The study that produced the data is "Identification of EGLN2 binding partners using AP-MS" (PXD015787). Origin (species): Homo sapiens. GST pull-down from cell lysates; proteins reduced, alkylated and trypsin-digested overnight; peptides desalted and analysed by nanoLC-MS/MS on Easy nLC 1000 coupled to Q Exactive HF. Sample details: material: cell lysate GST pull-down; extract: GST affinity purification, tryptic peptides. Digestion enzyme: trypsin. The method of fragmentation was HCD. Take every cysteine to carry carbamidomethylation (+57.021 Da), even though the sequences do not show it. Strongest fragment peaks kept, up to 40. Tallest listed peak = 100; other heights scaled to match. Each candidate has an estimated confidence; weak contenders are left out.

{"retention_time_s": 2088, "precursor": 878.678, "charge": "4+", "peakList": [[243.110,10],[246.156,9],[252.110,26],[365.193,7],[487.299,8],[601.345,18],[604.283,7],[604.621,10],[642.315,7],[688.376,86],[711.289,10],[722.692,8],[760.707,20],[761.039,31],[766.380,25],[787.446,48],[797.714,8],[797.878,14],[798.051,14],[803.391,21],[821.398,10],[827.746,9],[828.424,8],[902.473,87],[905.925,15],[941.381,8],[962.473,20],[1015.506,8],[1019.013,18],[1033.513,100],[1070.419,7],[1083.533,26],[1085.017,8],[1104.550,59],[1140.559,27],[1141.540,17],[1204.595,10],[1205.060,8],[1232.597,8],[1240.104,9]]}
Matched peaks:
  243.110 int NQ
  246.156 y2
  252.110 b2
  365.193 b3
  487.299 y4
  601.345 y5
  604.283 b15+++
  604.621 b15+++ isotope
  688.376 y6
  711.289 b6
  722.692 b18+++
  760.707 b19+++
  761.039 b19+++ isotope
  787.446 y7
  803.391 b20+++
  902.473 y8
  905.925 b15++
  941.381 b8
  962.473 b16++
  1015.506 y9-H2O
  1019.013 b17++
  1033.513 y9
  1070.419 b9
  1083.533 b18++
  1104.550 y10
  1140.559 b19++
  1204.595 b20++
  1232.597 y11
  1240.104 b21++
Call: HNLCGETEEEKIRVDILENQAMDVSNQLAR
Confidence in the match: secure
Mods: only the fixed ones
Formula: C144H239N45O53S2
Explained intensity: 85%
Backbone bonds with an ion: 18 of 29
Species: Homo sapiens
Neutral mass: 3510.683 Da
Order taken from the database: H1-N2, C4-E6, T7-E8, E10-D15, Q27-L28, A29-R30